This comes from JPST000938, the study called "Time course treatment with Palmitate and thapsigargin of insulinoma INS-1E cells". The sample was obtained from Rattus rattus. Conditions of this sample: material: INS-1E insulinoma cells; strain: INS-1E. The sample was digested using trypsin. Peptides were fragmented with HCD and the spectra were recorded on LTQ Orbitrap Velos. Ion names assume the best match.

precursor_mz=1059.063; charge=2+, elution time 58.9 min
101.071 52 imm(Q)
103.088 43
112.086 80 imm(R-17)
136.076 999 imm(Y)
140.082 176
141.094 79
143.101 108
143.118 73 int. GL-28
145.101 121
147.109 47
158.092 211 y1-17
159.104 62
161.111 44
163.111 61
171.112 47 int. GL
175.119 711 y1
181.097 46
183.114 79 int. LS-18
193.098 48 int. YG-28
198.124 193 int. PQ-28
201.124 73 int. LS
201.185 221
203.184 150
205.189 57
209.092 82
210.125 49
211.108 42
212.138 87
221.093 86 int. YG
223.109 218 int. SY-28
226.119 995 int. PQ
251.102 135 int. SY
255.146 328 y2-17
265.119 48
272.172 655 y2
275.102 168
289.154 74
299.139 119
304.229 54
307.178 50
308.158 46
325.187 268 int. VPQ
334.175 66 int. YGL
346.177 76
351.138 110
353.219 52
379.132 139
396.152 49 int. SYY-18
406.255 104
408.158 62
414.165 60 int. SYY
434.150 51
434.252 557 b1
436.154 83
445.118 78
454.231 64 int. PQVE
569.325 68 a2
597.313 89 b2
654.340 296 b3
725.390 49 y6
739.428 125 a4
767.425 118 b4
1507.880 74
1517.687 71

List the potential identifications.
(itraq8)-EYGLLSYYVPQVEPR
Certainty: 99%
Close rivals: -

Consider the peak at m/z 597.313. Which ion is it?
m/z 597.313 = b2; the first 2 residues (EY), charge 1+.

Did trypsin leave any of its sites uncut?
Zero missed sites.

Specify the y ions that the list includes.
y1, y2 and y6.

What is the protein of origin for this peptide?
Small ribosomal subunit protein mS40 (Mrps18b, F6Q5K7, Rattus norvegicus), residues 160 to 174.